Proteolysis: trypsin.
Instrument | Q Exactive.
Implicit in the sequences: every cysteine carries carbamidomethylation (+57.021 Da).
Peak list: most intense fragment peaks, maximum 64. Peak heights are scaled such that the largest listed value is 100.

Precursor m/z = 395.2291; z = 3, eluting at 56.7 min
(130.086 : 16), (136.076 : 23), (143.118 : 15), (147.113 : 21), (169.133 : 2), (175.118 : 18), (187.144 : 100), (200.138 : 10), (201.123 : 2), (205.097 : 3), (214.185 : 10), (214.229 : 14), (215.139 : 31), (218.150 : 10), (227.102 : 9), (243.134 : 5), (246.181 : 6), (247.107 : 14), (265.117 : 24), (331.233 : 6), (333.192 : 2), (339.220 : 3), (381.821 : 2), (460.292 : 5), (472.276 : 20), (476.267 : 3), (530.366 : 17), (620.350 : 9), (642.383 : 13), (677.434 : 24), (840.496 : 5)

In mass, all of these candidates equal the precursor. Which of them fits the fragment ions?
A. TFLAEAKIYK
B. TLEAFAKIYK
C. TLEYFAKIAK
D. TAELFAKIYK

The answer is C. Matched b and y ion counts: 1 for A, 3 for B, 8 for C and 1 for D.

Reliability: very high
Annotated peaks:
y(1): 147.11
y(2): 218.15
y(3): 331.23
y(5): 530.37
y(6): 677.43
y(6)^2+: 339.22
y(7): 840.50
b(2): 215.14
y(1)-NH3: 130.09
y(2)-H2O: 200.14
y(2)-NH3: 201.12
y(8)-H2O^2+: 476.27
a(2): 187.14
int. LE: 243.13
int. FAKI: 460.29
Imm-Y: 136.08